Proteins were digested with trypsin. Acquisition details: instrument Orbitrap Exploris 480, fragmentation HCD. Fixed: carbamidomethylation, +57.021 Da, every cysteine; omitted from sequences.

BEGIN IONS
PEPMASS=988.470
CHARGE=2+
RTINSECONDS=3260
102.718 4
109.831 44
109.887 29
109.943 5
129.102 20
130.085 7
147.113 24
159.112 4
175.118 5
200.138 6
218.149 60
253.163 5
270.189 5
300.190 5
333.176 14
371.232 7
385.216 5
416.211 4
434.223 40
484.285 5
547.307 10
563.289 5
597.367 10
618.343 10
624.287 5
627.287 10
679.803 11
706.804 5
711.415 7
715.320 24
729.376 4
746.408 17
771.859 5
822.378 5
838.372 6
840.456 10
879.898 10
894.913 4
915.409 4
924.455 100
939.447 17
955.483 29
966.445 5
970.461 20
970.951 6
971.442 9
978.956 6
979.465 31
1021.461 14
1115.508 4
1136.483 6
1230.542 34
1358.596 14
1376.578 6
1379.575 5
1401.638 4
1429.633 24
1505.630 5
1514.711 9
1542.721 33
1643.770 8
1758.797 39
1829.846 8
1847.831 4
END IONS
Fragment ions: [(147.113, "y1 +K"), (218.149, "y2 +A"), (333.176, "y3 +D"), (434.223, "y4 +T"), (547.307, "y5 +I"), (618.343, "y6 +A"), (746.408, "y7 +Q"), (1021.461, "y9 +CD"), (1136.483, "y10 +D"), (1379.575, "y12 +NE"), (270.189, "b2 +IR"), (385.216, "b3 +D"), (484.285, "b4 +V"), (597.367, "b5 +L"), (711.415, "b6 +N"), (840.456, "b7 +E"), (955.483, "b8 +D"), (1115.508, "b9 +C"), (1230.542, "b10 +D"), (1358.596, "b11 +Q"), (679.803, "b11++"), (1429.633, "b12 +A"), (715.320, "b12++"), (1542.721, "b13 +I"), (771.859, "b13++"), (1643.770, "b14 +T"), (822.378, "b14++"), (1758.797, "b15 +D"), (879.898, "b15++"), (1829.846, "b16 +A"), (915.409, "b16++"), (129.102, "y1-H2O"), (130.085, "y1-NH3"), (200.138, "y2-H2O"), (416.211, "y4-H2O"), (729.376, "y7-NH3"), (253.163, "b2-NH3"), (706.804, "b12-NH3++"), (1401.638, "a12"), (979.465, "precursor-H2O++")]
Putative peptide: IRDVLNEDCDQAITDAK
Match confidence: 0.99
Mods: only the fixed ones; Elemental formula: C80H134N24O32S; Calculated monoisotopic mass: 1974.9317 Da; Share of listed intensity explained: 65%; Cleavages seen: 15 of 16; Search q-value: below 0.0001